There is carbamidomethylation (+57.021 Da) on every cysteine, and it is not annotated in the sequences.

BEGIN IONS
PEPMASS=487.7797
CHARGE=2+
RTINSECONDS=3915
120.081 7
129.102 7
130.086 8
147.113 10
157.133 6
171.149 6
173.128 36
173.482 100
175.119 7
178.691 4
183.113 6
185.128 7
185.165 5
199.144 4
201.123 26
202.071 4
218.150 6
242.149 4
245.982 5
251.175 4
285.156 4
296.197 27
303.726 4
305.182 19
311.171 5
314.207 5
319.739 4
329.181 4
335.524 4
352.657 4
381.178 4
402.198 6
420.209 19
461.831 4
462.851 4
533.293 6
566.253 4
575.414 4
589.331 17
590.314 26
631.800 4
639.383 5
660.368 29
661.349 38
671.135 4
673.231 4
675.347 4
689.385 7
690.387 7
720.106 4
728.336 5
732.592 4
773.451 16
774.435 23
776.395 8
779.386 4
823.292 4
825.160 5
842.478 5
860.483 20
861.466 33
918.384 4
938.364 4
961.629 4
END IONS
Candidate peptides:
* ISLAGLN(+0.98)SAK (high)
PTMs: deamidation on N7 | Molecular formula: C42H75N11O15 | Calculated monoisotopic mass: 973.5444 Da | Error: +0.4 ppm | Protein: Aspartate aminotransferase (CHLRE_02g097900v5, A8I263) | Position in protein: 404-413 | Species: Chlamydomonas reinhardtii | Measured neutral mass: 973.545 Da | Order taken from the database: none
Fragment assignments: y1 147.11, y2 218.15, y3 305.18, y4 420.21, y5 533.29, y6 590.31, y7 661.35, y8 774.44, y9 861.47, b2 201.12, b3 314.21, y1-H2O 129.10, y1-NH3 130.09, y4-H2O 402.20, b2-H2O 183.11, b3-H2O 296.20, a2 173.13, internal-LA-CO 157.13, internal-LA 185.13, internal-LAG 242.15, internal-SLAG 329.18

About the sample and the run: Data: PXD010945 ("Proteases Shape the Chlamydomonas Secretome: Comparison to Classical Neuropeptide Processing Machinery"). This one is from Chlamydomonas reinhardtii. Conditions of this sample: material: soluble secretome of mating gametes; extract: SDS-PAGE gel slice, tryptic digest. Protease used: trypsin. Run on Orbitrap Fusion, fragmented with HCD.